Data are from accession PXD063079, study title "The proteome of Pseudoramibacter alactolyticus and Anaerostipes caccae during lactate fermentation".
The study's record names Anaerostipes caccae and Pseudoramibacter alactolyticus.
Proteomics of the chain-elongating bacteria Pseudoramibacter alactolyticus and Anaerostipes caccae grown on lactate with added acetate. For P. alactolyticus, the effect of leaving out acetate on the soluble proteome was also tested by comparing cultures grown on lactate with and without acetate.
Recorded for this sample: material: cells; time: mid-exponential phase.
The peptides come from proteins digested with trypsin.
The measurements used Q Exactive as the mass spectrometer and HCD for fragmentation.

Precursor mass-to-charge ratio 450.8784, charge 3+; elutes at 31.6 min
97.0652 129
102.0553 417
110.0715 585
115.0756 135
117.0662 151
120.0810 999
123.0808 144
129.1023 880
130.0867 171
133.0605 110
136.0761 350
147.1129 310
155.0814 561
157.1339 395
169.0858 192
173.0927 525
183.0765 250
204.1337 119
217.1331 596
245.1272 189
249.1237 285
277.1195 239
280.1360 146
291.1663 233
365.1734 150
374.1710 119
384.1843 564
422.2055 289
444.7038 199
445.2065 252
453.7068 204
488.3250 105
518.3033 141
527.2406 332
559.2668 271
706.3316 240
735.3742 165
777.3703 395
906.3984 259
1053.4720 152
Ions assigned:
* 147.11 = y1 +K
* 204.13 = y2 +G
* 291.17 = y3 +S
* 422.21 = y4 +M
* 559.27 = y5 +H
* 280.14 = y5^2+
* 706.33 = y6 +F
* 777.37 = y7 +A
* 906.40 = y8 +E
* 453.71 = y8^2+
* 1053.47 = y9 +F
* 527.24 = y9^2+
* 384.18 = y10^3+ +P
* 445.21 = b4
* 129.10 = y1-18
* 130.09 = y1-17
* 444.70 = y8-18^2+
* 183.08 = b2-18
* 102.06 = a1
* 173.09 = a2
* 217.13 = internal PF-28
* 245.13 = internal PF
* 249.12 = internal FE-28
* 277.12 = internal FE
* 374.17 = internal PFE
* 110.07 = immonium H
* 120.08 = immonium F
Candidates, best first:
* EAPFEAFHMSGK, very strong, 99%
Modified residues: none; Precursor mass error: +4.4 ppm; Bonds covered: 10 of 11; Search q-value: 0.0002; Neutral mass: 1349.613 Da; Stretches of unproven order: E1-A2